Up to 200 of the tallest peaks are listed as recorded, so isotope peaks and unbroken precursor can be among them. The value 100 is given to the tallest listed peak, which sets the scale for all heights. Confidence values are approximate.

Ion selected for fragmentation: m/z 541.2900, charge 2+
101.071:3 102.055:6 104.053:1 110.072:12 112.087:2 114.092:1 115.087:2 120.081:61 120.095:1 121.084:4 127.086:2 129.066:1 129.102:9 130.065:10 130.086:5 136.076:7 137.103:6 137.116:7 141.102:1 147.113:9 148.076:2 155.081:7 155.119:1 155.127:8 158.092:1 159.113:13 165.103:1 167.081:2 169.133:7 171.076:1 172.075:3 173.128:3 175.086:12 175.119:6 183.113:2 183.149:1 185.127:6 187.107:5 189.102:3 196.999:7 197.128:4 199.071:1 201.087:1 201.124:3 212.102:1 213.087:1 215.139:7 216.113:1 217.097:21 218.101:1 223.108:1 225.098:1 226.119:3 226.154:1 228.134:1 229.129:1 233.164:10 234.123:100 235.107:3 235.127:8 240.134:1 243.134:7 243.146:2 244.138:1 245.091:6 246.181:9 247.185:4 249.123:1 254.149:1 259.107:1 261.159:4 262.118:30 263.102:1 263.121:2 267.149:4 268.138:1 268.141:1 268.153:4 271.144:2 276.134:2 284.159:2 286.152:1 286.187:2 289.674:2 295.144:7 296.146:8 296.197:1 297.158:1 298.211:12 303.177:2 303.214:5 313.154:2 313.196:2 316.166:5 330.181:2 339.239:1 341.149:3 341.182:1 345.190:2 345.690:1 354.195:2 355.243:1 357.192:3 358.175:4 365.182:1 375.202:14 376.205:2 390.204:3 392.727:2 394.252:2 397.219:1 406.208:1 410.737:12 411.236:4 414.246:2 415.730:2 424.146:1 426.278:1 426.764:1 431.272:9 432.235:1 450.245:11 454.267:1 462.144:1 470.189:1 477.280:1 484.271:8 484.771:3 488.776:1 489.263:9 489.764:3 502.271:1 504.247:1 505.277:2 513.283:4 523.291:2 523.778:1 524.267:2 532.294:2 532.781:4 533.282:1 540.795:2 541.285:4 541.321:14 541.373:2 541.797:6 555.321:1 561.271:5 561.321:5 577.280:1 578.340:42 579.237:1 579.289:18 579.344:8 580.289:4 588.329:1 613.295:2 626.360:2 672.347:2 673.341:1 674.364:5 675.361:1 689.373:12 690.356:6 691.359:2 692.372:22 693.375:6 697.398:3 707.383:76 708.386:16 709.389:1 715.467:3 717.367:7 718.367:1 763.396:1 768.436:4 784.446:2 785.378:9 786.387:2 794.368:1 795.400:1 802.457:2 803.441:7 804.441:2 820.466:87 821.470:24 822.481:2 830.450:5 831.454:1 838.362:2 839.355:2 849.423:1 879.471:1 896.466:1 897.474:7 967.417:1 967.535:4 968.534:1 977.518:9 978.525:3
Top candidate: NFLEFQRK [confident, 99%]
Modified residues: none
Molecular formula: C50H76N14O13
Calculated monoisotopic mass: 1080.5716 Da
Mass error: -5.7 ppm
Protein: Calcium uptake protein 1, mitochondrial (MICU1, Q9BPX6)
Residues: 295-302
Species: Homo sapiens
Observed mass: 1080.565 Da
Residues the ladder does not order: none
Ion assignments: 234.123 is a2, 820.466 is y6, 707.383 is y5, 120.081 is Imm-F, 578.340 is y4, 262.118 is b2, 821.470 is y6 13C, 708.386 is y5 13C, 375.202 is b3, 689.373 is y5-18, 410.737 is y6^2, 233.164 is internal-FL-28, 129.102 is y1-18, 147.113 is y1, 431.272 is y3, 579.344 is y4 13C, 235.127 is a2 13C, 484.271 is y7^2, 803.441 is y6-17, 243.134 is internal-LE, 215.139 is internal-LE-28, 690.356 is y5-17, 245.091 is b2-17, 102.055 is Imm-E, 130.086 is y1-17, 303.214 is y2, 411.236 is y6^2 13C, 261.159 is internal-FL, 358.175 is b3-17, 532.781 is p-17^2, 121.084 is Imm-F 13C, 967.535 is y7, 101.071 is Imm-Q, 484.771 is y7^2 13C, 390.204 is internal-FLE, 357.192 is b3-18, 691.359 is y5-17 13C, 376.205 is b3 13C, 289.674 is y4^2, 345.190 is y5-18^2, 804.441 is y6-17 13C, 286.187 is y2-17, 263.121 is b2 13C, 802.457 is y6-18, 276.134 is internal-FQ, 354.195 is y5^2, 414.246 is y3-17, 112.087 is Imm-R-17, 968.534 is y7 13C, 345.690 is y5-18^2 13C, 504.247 is b4, 709.389 is y5 13C2, 533.282 is p-17^2 13C, 432.235 is internal-FQR, 244.138 is internal-LE 13C

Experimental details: Sample: Homo sapiens. Sample conditions: strain: HEK293; material: cells; extract: total proteome; method: SILAC labelling; fraction: 09. Proteolytic enzyme: trypsin. Peptides were fragmented with HCD.